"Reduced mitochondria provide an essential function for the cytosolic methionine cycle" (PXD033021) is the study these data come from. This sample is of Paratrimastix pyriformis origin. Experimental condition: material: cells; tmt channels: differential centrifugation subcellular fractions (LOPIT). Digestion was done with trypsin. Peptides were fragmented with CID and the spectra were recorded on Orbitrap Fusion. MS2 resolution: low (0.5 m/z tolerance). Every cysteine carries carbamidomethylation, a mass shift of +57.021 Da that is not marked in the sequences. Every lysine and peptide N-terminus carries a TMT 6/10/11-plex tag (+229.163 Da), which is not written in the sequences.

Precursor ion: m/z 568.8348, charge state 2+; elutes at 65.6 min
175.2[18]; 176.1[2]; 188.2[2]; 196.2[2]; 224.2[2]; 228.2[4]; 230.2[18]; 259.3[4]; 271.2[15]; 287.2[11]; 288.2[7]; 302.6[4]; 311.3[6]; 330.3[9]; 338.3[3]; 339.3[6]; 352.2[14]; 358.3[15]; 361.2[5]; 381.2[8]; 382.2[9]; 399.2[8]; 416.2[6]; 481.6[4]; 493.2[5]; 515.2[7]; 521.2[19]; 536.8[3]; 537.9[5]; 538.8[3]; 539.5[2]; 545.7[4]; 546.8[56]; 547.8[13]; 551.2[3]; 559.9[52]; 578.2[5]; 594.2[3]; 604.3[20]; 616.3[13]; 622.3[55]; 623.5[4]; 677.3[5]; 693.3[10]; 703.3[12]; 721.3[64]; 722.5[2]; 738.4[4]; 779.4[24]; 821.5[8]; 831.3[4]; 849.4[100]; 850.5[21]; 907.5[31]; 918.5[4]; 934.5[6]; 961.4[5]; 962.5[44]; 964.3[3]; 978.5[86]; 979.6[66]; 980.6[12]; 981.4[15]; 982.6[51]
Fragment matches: 175.2 y1, 259.3 a1, 271.2 y2-NH3, 287.2 b1, 288.2 y2, 330.3 a2, 358.3 b2, 399.2 y3-NH3, 416.2 y3, 493.2 a3, 515.2 y4, 521.2 b3, 559.9 p-H2O²⁺, 604.3 b4-H2O, 616.3 y5, 622.3 b4, 703.3 b5-H2O, 721.3 b5, 722.5 b5 iso1, 779.4 y6, 821.5 a6, 849.4 b6, 850.5 y7, 934.5 a7, 962.5 b7
Call: GAYTVQLR [near certain]
Modified residues: only the fixed ones; Elemental formula: C48[13C]4H86N13[15N]O14; Calculated mass: 1135.6552 Da; Mass error: -0.2 ppm; Intensity explained: 53%; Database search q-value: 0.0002; Protein: Membrane-associated protein (PAPYR_1043, A0ABQ8UVC9); Organism: Paratrimastix pyriformis